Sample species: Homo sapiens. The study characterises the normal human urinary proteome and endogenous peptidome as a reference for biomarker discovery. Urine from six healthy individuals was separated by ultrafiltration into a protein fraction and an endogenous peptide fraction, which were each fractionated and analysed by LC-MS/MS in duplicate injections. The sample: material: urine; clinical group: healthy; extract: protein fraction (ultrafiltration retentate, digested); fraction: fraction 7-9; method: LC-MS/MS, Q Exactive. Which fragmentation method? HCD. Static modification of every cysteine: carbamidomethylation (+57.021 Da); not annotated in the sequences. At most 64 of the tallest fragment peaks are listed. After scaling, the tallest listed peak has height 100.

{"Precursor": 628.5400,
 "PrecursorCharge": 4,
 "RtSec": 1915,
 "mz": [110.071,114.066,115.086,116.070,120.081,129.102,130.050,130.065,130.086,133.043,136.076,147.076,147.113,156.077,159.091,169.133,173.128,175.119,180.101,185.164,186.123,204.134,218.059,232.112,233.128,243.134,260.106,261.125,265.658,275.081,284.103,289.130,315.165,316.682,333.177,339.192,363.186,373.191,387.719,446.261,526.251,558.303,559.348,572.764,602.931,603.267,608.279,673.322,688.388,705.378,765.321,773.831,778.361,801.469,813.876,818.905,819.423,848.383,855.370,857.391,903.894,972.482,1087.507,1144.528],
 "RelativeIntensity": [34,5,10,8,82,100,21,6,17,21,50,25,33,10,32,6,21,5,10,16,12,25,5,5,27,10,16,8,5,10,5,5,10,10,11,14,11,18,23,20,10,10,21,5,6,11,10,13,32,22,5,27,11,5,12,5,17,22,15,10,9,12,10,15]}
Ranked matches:
#1 GKCVLFPYGGCQGN(deam)GNKFYSEK (very strong, 98%)
Chemical formula: C111H163N29O34S2
Theoretical neutral mass: 2510.1359 Da
From protein: Protein AMBP (AMBP, P02760)
Protein's organism: Homo sapiens
Order taken from the database: G1-K2, C3-L5, G9-Q12, G15-K17, S20-E21
Fragment ions: 147.113 y1; 363.186 y3; 526.251 y4; 673.322 y5; 972.482 y8; 1087.507 y9; 1144.528 y10; 572.764 y10^2; 773.831 y14^2; 855.370 y15^2; 903.894 y16^2; 602.931 y16^3; 186.123 b2; 558.303 b5; 705.378 b6; 129.102 y1-18; 130.086 y1-17; 765.321 y14-17^2; 275.081 int GGC; 373.191 int CVL; 120.081 Imm-F; 133.043 Imm-C(cam); 136.076 Imm-Y; 603.267 y16^3+i